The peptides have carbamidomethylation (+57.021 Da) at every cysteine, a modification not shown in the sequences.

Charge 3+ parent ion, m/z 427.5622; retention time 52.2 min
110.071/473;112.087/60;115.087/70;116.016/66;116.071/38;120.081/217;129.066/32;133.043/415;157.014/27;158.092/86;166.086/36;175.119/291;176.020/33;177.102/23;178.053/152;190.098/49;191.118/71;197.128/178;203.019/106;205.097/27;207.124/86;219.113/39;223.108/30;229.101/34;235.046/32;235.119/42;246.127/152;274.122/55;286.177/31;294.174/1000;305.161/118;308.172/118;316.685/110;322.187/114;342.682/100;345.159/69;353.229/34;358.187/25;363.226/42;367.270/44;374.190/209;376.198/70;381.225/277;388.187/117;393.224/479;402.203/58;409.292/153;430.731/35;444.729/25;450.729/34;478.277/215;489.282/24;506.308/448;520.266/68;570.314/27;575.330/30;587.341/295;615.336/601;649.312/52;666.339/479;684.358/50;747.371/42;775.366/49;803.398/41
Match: [Gln->pyro-Glu]-QIRPHCLAFR (confidence 99%)
PTMs: cyclisation to pyroglutamate on the N-terminus
Formula: C57H89N19O13S
Precursor mass error: +3.1 ppm
Protein's organism: Mus musculus
Precursor neutral mass: 1279.665 Da
Order not shown by the fragments: Q1-R3
Peaks accounted for:
110.071/473 [imm H];112.087/60 [imm R-NH3];115.087/70 [?];116.016/66 [?];116.071/38 [?];120.081/217 [imm F];129.066/32 [?];133.043/415 [imm C(cam)];157.014/27 [?];158.092/86 [y1-NH3];166.086/36 [?];175.119/291 [y1];176.020/33 [?];177.102/23 [?];178.053/152 [?];190.098/49 [?];191.118/71 [b3^2];197.128/178 [a2];203.019/106 [?];205.097/27 [?];207.124/86 [int. PH-CO];219.113/39 [int. AF];223.108/30 [?];229.101/34 [?];235.046/32 [?];235.119/42 [int. PH];246.127/152 [int. CL-CO];274.122/55 [int. CL];286.177/31 [?];294.174/1000 [?];305.161/118 [y2-NH3];308.172/118 [b5^2];316.685/110 [?];322.187/114 [y2];342.682/100 [?];345.159/69 [int. CLA];353.229/34 [a3];358.187/25 [?];363.226/42 [?];367.270/44 [?];374.190/209 [?];376.198/70 [y3-NH3];381.225/277 [b3];388.187/117 [b6^2];393.224/479 [y3];402.203/58 [y6^2];409.292/153 [?];430.731/35 [?];444.729/25 [b7^2];450.729/34 [y7^2];478.277/215 [b4];489.282/24 [y4-NH3];506.308/448 [y4];520.266/68 [y8-NH3^2];570.314/27 [?];575.330/30 [?];587.341/295 [a5];615.336/601 [b5];649.312/52 [y5-NH3];666.339/479 [y5];684.358/50 [?];747.371/42 [a6];775.366/49 [b6];803.398/41 [y6]

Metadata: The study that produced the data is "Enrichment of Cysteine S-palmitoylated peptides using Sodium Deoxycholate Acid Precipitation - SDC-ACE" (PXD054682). Species in the dataset: Acyrthosiphon pisum and Mus musculus. Sample conditions: material: tissue membrane protein fraction (pooled TMT mix of six tissues); tmt channels: kidney, heart, brain, liver, brown adipose tissue, white adipose tissue (2 replicates each), tissue mixture; extract: SDC-ACE enriched de-palmitoylated peptides; method: TMTpro labelling, high pH RP fractionation, Orbitrap Exploris 480, HCD; fraction: high pH fraction 03. Digested with trypsin. Acquired with HCD fragmentation.